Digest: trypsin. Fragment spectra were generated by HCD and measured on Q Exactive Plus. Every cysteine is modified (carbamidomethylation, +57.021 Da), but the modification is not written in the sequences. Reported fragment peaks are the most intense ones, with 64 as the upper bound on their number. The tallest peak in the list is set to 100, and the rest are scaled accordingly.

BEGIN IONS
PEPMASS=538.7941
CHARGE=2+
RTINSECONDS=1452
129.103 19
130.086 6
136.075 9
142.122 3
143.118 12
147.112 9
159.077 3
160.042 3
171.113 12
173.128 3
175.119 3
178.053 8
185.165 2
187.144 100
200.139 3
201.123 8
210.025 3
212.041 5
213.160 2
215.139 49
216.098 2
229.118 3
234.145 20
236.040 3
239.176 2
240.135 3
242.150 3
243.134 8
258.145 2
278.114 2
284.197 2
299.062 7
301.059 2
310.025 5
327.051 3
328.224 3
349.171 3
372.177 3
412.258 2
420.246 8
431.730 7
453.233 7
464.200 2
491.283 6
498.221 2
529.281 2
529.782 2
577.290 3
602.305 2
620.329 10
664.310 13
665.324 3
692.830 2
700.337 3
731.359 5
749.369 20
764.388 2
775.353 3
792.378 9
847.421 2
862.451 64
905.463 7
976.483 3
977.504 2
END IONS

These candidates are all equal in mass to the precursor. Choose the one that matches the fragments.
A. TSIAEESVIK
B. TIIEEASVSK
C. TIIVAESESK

TIIEEASVSK, listed as B. How many b and y ions does each candidate match? 1 for A, 10 for B and 7 for C.

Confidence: 0.99
Assigned peaks: 187.144 [a2], 862.451 [y8], 215.139 [b2], 749.369 [y7], 234.145 [y2], 129.103 [y1-H2O], 620.329 [y6], 147.112 [y1], 420.246 [y4], 243.134 [internal IE], 431.730 [y8²⁺], 491.283 [y5], 130.086 [y1-NH3], 731.359 [y7-H2O], 159.077 [internal AS], 372.177 [internal IEE], 328.224 [b3], 240.135 [internal ASV-H2O], 258.145 [internal ASV]